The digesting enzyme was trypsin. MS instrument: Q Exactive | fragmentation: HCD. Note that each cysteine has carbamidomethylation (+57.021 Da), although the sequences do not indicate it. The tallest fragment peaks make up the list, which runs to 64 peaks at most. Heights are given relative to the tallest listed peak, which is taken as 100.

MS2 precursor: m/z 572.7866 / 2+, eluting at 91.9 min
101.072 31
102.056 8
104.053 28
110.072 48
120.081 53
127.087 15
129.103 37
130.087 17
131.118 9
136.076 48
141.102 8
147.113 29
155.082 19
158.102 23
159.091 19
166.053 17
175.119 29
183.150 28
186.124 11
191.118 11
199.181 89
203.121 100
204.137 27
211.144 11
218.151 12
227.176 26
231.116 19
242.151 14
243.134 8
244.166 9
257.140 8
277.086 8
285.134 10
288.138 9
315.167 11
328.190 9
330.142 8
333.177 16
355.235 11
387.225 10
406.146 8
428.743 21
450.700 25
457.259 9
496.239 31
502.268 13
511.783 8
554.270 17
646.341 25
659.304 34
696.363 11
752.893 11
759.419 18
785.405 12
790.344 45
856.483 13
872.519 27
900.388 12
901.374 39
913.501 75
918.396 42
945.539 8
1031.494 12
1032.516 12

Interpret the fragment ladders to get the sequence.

Precursor m/z = 572.7866, charge = 2+, neutral mass = 1143.559 Da.

y ions, from the C-terminus, starting at water plus a proton (19.018):
y1 147.113: +128.095 = K
y2 204.137: +57.024 = G
y3 333.177: +129.040 = E
y4 496.239: +163.062 = Y
y5 659.304: +163.065 = Y
y6 790.344: +131.040 = M
y7 918.396: +128.052 = Q
y8 1031.494: +113.098 = L/I
What remains between the final y ion and the whole peptide (MH+)? 113.07 = L/I

b fragments, read from the N-terminus, starting with one proton (1.007):
b2 227.176: +226.169 = perhaps L/I + L/I
b3 355.235: +128.059 = Q

The matching peptide is LLQMYYEGK; 1143.563 Da is its calculated mass. The steps do not tell L from I, so the letters chosen there are not shown by the ladders.

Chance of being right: 99%
Annotation: 147.113 [y1], 204.137 [y2], 333.177 [y3], 496.239 [y4], 659.304 [y5], 790.344 [y6], 918.396 [y7], 1031.494 [y8], 227.176 [b2], 355.235 [b3], 129.103 [y1-H2O], 130.087 [y1-NH3], 186.124 [y2-H2O], 315.167 [y3-H2O], 900.388 [y7-H2O], 901.374 [y7-NH3], 450.700 [y7-H2O^2], 199.181 [a2], 101.072 [imm(Q)], 102.056 [imm(E)], 104.053 [imm(M)], 136.076 [imm(Y)]